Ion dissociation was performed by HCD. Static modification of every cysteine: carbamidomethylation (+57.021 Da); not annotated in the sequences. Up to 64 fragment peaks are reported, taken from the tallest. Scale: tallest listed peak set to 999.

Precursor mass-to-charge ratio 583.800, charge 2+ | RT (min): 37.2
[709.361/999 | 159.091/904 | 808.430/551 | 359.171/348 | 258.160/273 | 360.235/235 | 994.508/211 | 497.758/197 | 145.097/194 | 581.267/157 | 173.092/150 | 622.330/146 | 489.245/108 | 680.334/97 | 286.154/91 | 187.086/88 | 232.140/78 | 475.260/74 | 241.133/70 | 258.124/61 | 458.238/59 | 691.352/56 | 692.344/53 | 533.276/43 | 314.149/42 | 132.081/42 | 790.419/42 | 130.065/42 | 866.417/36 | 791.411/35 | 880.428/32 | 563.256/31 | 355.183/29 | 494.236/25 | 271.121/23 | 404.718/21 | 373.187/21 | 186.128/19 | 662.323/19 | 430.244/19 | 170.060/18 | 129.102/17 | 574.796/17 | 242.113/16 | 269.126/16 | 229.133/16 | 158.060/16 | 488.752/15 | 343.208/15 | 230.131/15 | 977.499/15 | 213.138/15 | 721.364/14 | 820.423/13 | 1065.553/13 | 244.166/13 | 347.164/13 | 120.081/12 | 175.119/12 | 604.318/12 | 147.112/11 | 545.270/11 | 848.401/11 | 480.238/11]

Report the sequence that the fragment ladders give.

From precursor m/z 583.800 and charge 2+, the neutral mass comes to 1165.585 Da.

The y-ion series, read from the C-terminus, with a start of 19.018 (water plus a proton):
y1 147.112: +128.094 = K
y3 360.235: +213.123 = a gap, perhaps G + R, or N + V
y4 475.260: +115.025 = D
y5 622.330: +147.070 = F
y6 709.361: +87.031 = S
y7 808.430: +99.069 = V
y8 994.508: +186.078 = W
y9 1065.553: +71.045 = A
From: last y ion; to: whole peptide (MH+); difference: 101.04 = T

b ladder, read from the N-terminal end, beginning with a proton (1.007):
b2 173.092: +172.085 = a gap, perhaps A + T
b3 359.171: +186.079 = W
b4 458.238: +99.067 = V
b5 545.270: +87.032 = S
b6 692.344: +147.074 = F

Partial sequence: TAWVSFD{213.123}K.

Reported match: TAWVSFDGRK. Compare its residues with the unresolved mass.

213.123 = GR (calculated 213.123)
Total: 1165.588 Da calculated, 1165.585 Da from the precursor.

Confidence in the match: high
Interpreted peaks:
- 120.081: immonium F
- 129.102: y_1-H2O
- 145.097: a_2
- 147.112: y_1
- 159.091: immonium W
- 173.092: b_2
- 258.124: int. AW
- 258.160: int. WV-CO
- 286.154: int. WV
- 343.208: y_3-NH3
- 355.183: y_6^2
- 359.171: b_3
- 360.235: y_3
- 373.187: int. WVS
- 404.718: y_7^2
- 430.244: a_4
- 458.238: b_4
- 475.260: y_4
- 488.752: y_8-H2O^2
- 489.245: y_8-NH3^2
- 497.758: y_8^2
- 533.276: y_9^2
- 545.270: b_5
- 574.796: precursor-H2O^2
- 604.318: y_5-H2O
- 622.330: y_5
- 691.352: y_6-H2O
- 692.344: b_6
- 709.361: y_6
- 790.419: y_7-H2O
- 808.430: y_7
- 994.508: y_8
- 1065.553: y_9